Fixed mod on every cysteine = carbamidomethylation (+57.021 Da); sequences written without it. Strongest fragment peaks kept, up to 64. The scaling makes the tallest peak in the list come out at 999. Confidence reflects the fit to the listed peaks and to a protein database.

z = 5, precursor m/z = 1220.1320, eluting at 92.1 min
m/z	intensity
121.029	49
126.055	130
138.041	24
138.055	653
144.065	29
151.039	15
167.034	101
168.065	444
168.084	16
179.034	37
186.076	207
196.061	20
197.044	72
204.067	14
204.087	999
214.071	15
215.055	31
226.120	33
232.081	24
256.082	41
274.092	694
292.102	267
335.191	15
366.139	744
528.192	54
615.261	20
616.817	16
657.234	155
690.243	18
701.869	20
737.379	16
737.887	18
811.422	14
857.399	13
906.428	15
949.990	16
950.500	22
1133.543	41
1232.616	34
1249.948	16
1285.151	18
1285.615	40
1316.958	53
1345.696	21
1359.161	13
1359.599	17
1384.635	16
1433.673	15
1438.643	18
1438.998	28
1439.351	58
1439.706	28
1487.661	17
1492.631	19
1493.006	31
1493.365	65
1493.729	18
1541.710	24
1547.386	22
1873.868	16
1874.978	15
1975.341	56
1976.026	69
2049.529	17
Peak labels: 335.191 = y3 | 615.261 = b6 | 906.428 = b8 | 1133.543 = b10 | 1232.616 = b11 | 616.817 = b11^2 | 1345.696 = b12 | 701.869 = b13^2 | 737.379 = b14^2 | 138.055 = ox HexNAc fragment | 144.065 = ox HexNAc fragment | 168.065 = ox HexNAc-2H2O | 186.076 = ox HexNAc-H2O | 204.087 = ox HexNAc | 274.092 = ox NeuAc-H2O | 292.102 = ox NeuAc | 366.139 = ox HexHexNAc | 528.192 = ox Hex2HexNAc | 657.234 = ox HexHexNAcNeuAc | 1316.958 = Y1^3 | 1384.635 = Y2^3 | 737.887 = b14^2 M+1
Candidates:
* VADEAEKYNLVLGAFVEGSAGDSLTFHNN[Glycan:HexNAc4Hex5Fuc1NeuAc2]QSFSTK (confidence 0.90)
PTMs: an N-glycan of composition HexNAc4Hex5Fuc1NeuAc2 on N29; Chemical formula: C255H395N49O122; Calculated mass: 6095.6211 Da; Mass error: +0.4 ppm; Explained intensity: 77%; Source protein: Ficolin-2 (FCN2, Q15485); Location: 212-246; Protein's organism: Homo sapiens; Residues the ladder does not order: V1-E6, K7-Y8, N9-L10, F15-F32, S33-K35

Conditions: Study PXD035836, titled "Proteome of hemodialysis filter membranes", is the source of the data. Taxonomy: Homo sapiens. Conditions of this sample: material: hemodialysis membrane eluate; clinical group: end stage renal disease; treatment: hemodialysis; extract: chaotropic buffer elution; time: day 9; method: Orbitrap Exploris 480 with FAIMS. The peptides result from digestion with trypsin. Fragment ions were generated by HCD.